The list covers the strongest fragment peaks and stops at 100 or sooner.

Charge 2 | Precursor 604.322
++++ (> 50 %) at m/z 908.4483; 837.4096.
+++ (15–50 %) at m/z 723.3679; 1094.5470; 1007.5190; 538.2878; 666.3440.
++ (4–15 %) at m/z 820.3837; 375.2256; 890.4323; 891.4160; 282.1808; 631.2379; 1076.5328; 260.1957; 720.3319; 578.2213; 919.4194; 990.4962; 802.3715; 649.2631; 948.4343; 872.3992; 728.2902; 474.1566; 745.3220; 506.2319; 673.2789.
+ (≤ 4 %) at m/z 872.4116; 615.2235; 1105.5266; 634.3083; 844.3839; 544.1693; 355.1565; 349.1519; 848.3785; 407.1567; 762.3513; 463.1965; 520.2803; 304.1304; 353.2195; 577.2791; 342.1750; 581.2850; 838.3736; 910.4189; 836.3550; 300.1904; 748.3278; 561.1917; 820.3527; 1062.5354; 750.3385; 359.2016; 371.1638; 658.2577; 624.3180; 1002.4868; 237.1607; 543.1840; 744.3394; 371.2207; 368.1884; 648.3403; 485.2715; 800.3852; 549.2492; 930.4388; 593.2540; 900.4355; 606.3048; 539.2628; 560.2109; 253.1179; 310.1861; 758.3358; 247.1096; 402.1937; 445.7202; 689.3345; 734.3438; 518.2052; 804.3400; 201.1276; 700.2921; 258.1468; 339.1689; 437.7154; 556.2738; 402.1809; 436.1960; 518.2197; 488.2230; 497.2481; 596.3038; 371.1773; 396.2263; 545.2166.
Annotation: 260.1957 -> y2 +LK | 375.2256 -> y3 +D | 538.2878 -> y4 +Y | 666.3440 -> y5 +Q | 723.3679 -> y6 +G | 837.4096 -> y7 +N | 908.4483 -> y8 +A | 1007.5190 -> y9 +V | 1094.5470 -> y10 +S | 300.1904 -> b3 +LSV | 485.2715 -> b5 +AN | 948.4343 -> b9 | 520.2803 -> y4-18 | 648.3403 -> y5-18 | 820.3837 -> y7-17 | 890.4323 -> y8-18 | 891.4160 -> y8-17 | 445.7202 -> y8-18(2+) | 990.4962 -> y9-17 | 1076.5328 -> y10-18 | 539.2628 -> y10-17(2+) | 282.1808 -> b3-18 | 353.2195 -> b4-18 | 930.4388 -> b9-18 | 258.1468 -> SVA internal | 342.1750 -> VANG internal | 349.1519 -> GQY internal | 407.1567 -> QYD internal | 463.1965 -> NGQY internal
Possible sequences: {"LSVANGQYDLK": "50%", "LSVANGQYDIK": "50%"}
Measured neutral mass: 1206.629 Da

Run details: This sample is of Adineta vaga origin. Recorded for this sample: material: whole animal soluble protein extract. Peptides were generated by digestion with trypsin. Tandem mass spectra were obtained on timsTOF Pro.